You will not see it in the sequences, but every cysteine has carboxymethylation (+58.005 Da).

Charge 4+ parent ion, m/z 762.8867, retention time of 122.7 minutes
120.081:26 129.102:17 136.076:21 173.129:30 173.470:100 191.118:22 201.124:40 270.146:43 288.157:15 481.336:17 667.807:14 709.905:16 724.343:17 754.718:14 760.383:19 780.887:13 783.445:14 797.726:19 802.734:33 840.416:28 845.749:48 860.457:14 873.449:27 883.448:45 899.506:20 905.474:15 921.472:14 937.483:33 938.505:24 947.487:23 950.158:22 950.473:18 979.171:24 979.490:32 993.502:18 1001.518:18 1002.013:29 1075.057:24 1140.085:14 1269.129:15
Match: ISSLLEEQFQQGKLLACIASRPGQCGR (strong)
Modifications: only the fixed ones; Chemical formula: C129H214N38O43S2; Calculated monoisotopic mass: 3047.5168 Da; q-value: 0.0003; Source protein: Small ribosomal subunit protein eS8 (RPS8, P62241); Residues: 158-184; Neutral mass: 3047.518 Da; Stretches of unproven order: E7-Q8, G12-K13, A16-R27
Identified fragments: 845.749 is y22+++ | 883.448 is y23+++ | 270.146 is b3-H2O | 201.124 is b2 | 802.734 is y21+++ | 937.483 is y17++ | 173.129 is a2 | 1002.013 is y18++ 13C | 873.449 is y16++ | 120.081 is imm. F | 1075.057 is y19++ | 979.171 is y26+++ | 950.158 is y25+++ | 1001.518 is y18++ | 724.343 is y13++ | 288.157 is b3 | 667.807 is y12++ | 780.887 is y14++

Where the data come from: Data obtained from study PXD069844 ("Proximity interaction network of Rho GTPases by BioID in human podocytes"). The sample originates from Homo sapiens. Sample details: material: immortalized podocytes, streptavidin pulldown; treatment: BioID bait Cdc42; genotype: wild type. The digesting enzyme was trypsin. Instrument = Orbitrap Fusion.